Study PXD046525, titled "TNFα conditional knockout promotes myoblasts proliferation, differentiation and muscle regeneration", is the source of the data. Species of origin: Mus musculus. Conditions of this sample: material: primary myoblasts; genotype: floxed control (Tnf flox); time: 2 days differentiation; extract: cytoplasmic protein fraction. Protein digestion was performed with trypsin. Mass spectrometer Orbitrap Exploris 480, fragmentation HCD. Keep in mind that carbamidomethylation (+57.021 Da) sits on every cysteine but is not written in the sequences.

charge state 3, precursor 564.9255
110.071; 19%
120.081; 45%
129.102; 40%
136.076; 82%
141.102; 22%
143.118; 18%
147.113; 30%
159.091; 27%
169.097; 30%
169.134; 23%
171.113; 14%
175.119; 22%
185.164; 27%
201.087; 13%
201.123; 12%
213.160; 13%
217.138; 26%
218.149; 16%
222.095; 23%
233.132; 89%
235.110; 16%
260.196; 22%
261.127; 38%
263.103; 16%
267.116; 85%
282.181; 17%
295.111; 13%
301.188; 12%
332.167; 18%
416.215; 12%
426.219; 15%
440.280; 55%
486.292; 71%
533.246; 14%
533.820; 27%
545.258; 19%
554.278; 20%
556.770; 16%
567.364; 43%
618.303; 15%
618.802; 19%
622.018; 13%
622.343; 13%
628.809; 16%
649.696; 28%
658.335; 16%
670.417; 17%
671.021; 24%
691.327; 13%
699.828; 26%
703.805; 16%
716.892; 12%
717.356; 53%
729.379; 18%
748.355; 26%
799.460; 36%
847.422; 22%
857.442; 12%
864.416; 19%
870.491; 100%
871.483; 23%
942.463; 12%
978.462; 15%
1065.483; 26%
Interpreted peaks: y1 175.119, y3 426.219, y4 554.278, y6 864.416, y7 978.462, y8 1065.483, y8++ 533.246, y10++ 618.303, y11++ 699.828, b2 295.111, y11-NH3++ 691.327, a2 267.116, imm. H 110.071, imm. F 120.081, imm. Y 136.076, y10++ isotope 618.802
Putative peptide: MYYGLSNFYQNHR (confident, 98%)
Precursor error: +1.9 ppm | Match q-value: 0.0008 | Protein: Cell cycle control protein 50A (Tmem30a, Q8VEK0) | Location: 120-132 | Neutral mass: 1691.755 Da